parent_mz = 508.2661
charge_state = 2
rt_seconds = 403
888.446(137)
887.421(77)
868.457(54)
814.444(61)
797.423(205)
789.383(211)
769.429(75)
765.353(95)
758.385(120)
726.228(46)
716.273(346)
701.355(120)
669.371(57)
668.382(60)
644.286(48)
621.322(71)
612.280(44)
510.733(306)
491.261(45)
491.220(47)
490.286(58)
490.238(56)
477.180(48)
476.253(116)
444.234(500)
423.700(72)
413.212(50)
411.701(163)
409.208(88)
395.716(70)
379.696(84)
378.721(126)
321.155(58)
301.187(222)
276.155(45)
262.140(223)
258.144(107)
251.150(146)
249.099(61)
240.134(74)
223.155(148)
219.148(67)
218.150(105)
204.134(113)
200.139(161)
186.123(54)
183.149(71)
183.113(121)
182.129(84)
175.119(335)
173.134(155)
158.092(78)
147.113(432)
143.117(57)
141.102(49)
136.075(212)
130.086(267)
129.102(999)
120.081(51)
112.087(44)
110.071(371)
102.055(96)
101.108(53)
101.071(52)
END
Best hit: KEHMTLEK, confident
Mass error: +0.8 ppm | Intensity explained: 33% | Species: Homo sapiens | Observed mass: 1014.518 Da | Stretches of unproven order: T5-L6
Fragment assignments: [(129.10, "y1-H2O"), (147.11, "y1"), (110.07, "imm(H)"), (130.09, "y1-NH3"), (758.39, "y6"), (258.14, "b2"), (102.06, "imm(E)"), (379.70, "y6(2+)"), (887.42, "y7"), (240.13, "b2-H2O"), (621.32, "y5"), (490.29, "y4"), (101.11, "a1"), (276.16, "y2")]

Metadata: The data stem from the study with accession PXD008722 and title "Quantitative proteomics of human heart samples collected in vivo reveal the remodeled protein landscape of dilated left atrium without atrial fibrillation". Sample organism: Homo sapiens. Experimental condition: material: right atrium biopsy; clinical group: mitral valve regurgitation; fraction: 10. Enzyme used for proteolysis: trypsin. The spectra come from Q Exactive, and fragmentation was by HCD.